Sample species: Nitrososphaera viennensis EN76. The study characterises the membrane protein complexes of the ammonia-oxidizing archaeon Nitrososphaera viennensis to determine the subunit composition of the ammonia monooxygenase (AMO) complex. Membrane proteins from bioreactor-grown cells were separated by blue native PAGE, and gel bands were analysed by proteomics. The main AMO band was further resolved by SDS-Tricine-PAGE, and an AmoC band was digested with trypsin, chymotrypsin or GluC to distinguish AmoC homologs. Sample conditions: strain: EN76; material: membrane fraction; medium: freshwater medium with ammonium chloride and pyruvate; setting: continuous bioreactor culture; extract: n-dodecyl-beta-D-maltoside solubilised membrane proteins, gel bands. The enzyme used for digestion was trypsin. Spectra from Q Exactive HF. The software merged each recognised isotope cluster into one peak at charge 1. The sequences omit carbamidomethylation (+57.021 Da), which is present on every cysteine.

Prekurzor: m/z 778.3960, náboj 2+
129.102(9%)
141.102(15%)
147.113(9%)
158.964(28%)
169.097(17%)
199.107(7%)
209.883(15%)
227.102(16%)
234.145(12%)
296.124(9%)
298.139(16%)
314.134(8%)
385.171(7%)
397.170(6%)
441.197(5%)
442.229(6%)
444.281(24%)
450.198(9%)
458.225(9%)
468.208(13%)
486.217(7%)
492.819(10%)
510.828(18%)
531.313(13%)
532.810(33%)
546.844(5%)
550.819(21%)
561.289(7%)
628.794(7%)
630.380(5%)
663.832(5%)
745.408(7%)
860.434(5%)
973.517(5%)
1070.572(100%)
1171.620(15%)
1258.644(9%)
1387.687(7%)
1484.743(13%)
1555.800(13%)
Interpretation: APESTPLDDVSPLSK, almost certain, 99%
Mods: none
Precursor mass error: -0.2 ppm
Explained intensity: 67%
Backbone bonds with an ion: 13 of 14
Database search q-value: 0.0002
Protein's organism: Nitrososphaera viennensis
Order not shown by the fragments: P12-L13
Labelled peaks:
129.102(9%) "y1-H2O"
141.102(15%) "a2"
147.113(9%) "y1"
158.964(28%) "n/a"
169.097(17%) "b2"
199.107(7%) "internal TP"
209.883(15%) "n/a"
227.102(16%) "internal PE"
234.145(12%) "y2"
296.124(9%) "internal PES-H2O"
298.139(16%) "b3"
314.134(8%) "internal PES"
385.171(7%) "b4"
397.170(6%) "n/a"
441.197(5%) "internal PLDD"
442.229(6%) "n/a"
444.281(24%) "y4"
450.198(9%) "n/a"
458.225(9%) "a5"
468.208(13%) "b5-H2O"
486.217(7%) "b5"
492.819(10%) "n/a"
510.828(18%) "n/a"
531.313(13%) "y5"
532.810(33%) "n/a"
546.844(5%) "n/a"
550.819(21%) "n/a"
561.289(7%) "n/a"
628.794(7%) "n/a"
630.380(5%) "y6"
663.832(5%) "n/a"
745.408(7%) "y7"
860.434(5%) "y8"
973.517(5%) "y9"
1070.572(100%) "y10"
1171.620(15%) "y11"
1258.644(9%) "y12"
1387.687(7%) "y13"
1484.743(13%) "y14"
1555.800(13%) "n/a"